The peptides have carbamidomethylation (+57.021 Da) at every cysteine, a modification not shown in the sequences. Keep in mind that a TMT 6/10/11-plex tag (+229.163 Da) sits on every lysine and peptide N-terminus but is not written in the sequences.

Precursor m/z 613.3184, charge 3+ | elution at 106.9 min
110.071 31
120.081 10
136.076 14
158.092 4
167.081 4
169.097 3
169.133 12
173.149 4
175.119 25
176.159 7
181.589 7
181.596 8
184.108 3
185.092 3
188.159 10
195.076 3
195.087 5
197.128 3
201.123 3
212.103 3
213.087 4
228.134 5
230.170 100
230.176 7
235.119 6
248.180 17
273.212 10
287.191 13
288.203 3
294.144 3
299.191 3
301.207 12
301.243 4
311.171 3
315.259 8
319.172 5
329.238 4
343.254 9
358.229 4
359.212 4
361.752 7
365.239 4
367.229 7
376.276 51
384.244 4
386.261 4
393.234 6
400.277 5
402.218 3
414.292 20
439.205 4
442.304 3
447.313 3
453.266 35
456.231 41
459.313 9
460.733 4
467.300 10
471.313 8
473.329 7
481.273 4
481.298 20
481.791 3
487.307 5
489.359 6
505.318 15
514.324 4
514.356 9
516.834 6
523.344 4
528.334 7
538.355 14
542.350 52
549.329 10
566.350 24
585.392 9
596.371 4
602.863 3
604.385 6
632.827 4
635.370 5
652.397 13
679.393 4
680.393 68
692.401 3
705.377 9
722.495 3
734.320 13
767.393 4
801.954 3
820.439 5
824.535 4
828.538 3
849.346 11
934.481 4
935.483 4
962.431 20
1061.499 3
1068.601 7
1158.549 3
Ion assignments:
imm H	110.07
imm Y	136.08
y1-NH3	158.09
y1	175.12
whole tag	230.17
b1	287.19
int NPV	311.17
y3	319.17
b2	384.24
y4-NH3	439.21
b3	453.27
y4	456.23
a4	538.36
b4	566.35
a5	652.40
b5	680.39
y6	734.32
y7	849.35
y8	962.43
y9	1061.50
y10	1158.55
Peptide: GPS[Dehydrated]LNPVLDYDHGSR (0.90)
PTMs: dehydration on S3; Elemental formula: C78[13C]4H125N22[15N]O25; Calculated mass: 1836.9322 Da; Mass error: +0.7 ppm; Intensity explained: 44%; Bonds covered: 12 of 14; Observed mass: 1836.933 Da

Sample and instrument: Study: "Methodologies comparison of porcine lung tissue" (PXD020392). Sample organism: Sus scrofa domesticus. Experimental condition: material: lung tissue; tmt mix: control and hydrogen sulfide inhalation lung samples; fraction: fraction 4. Protein cleavage by trypsin. The measurements used Orbitrap Fusion Lumos as the mass spectrometer and HCD for fragmentation.